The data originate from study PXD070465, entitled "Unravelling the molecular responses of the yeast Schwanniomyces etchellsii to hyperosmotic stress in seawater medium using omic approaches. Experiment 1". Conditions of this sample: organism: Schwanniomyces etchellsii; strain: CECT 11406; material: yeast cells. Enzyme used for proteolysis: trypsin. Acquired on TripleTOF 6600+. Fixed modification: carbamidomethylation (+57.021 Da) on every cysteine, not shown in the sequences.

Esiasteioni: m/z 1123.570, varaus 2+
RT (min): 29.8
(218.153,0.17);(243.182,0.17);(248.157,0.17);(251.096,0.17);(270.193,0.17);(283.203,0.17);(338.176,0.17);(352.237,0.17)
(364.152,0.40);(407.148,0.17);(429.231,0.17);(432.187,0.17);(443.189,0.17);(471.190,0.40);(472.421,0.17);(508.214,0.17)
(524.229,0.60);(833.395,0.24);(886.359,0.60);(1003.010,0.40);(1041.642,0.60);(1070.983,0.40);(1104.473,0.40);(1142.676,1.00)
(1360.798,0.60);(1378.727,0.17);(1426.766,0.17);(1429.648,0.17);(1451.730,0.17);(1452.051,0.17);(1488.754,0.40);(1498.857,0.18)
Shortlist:
#1 AYESGSGAYFATPAVQTITALK: 0.60
#2 another sequence or form: 0.40
Peak assignments: {"364.152": "b3", "508.214": "b5", "886.359": "b9", "1041.642": "y10", "1104.473": "b11", "1142.676": "y11", "1360.798": "y13"}